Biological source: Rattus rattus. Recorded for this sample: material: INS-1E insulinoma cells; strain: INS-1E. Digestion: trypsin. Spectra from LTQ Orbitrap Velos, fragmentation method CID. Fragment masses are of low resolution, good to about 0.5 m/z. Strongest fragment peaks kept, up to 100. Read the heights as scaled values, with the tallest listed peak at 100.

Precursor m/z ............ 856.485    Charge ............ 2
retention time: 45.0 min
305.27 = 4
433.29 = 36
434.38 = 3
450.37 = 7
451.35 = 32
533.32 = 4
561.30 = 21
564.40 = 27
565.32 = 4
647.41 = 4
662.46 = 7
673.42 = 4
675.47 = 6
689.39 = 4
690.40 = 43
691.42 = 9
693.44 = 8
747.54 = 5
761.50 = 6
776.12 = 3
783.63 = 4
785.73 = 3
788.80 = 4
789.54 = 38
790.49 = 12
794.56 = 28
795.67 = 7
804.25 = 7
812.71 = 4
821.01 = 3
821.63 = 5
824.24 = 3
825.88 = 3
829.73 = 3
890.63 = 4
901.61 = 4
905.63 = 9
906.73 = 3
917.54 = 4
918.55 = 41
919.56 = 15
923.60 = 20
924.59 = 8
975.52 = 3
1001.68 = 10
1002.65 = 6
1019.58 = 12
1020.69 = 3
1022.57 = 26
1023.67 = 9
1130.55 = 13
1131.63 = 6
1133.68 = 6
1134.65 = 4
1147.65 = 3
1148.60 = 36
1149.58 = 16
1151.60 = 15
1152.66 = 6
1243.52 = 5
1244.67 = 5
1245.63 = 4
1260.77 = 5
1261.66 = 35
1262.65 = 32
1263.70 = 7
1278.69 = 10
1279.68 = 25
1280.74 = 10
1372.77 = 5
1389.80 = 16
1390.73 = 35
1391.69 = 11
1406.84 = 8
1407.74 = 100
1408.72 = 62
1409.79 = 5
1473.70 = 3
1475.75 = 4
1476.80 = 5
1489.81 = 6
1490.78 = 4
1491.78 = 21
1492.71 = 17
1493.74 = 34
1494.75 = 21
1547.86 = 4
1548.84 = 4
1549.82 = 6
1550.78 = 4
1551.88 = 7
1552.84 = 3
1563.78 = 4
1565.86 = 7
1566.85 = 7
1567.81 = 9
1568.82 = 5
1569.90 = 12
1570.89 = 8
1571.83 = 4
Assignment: [+304.2054]-QQEVETELK[+304.2054] - confident, 99%
Mods: an iTRAQ 8-plex tag on the N-terminus and an iTRAQ 8-plex tag on K9 | Molecular formula: C60[13C]14H126N18[15N]2O25 | Calculated mass: 1710.9613 Da | Intensity explained: 53% | Measured neutral mass: 1710.955 Da | Order not fixed by the main ion series: none
Fragment assignments:
| m/z | ion |
|---|---|
| 433.29 | b1 |
| 451.35 | y1 |
| 533.32 | a2 |
| 561.30 | b2 |
| 564.40 | y2 |
| 565.32 | y2 iso1 |
| 662.46 | a3 |
| 673.42 | b3-NH3 |
| 675.47 | y3-H2O |
| 690.40 | b3 |
| 691.42 | b3 iso1 |
| 693.44 | y3 |
| 761.50 | a4 |
| 789.54 | b4 |
| 790.49 | b4 iso1 |
| 794.56 | y4 |
| 795.67 | y4 iso1 |
| 905.63 | y5-H2O |
| 906.73 | y5-H2O iso1 |
| 918.55 | b5 |
| 919.56 | b5 iso1 |
| 923.60 | y5 |
| 924.59 | y5 iso1 |
| 1001.68 | b6-H2O |
| 1019.58 | b6 |
| 1020.69 | b6 iso1 |
| 1022.57 | y6 |
| 1023.67 | y6 iso1 |
| 1130.55 | b7-H2O |
| 1133.68 | y7-H2O |
| 1148.60 | b7 |
| 1149.58 | b7 iso1 |
| 1151.60 | y7 |
| 1152.66 | y7 iso1 |
| 1261.66 | b8 |
| 1262.65 | b8 iso1 |
| 1279.68 | y8 |
| 1280.74 | y8 iso1 |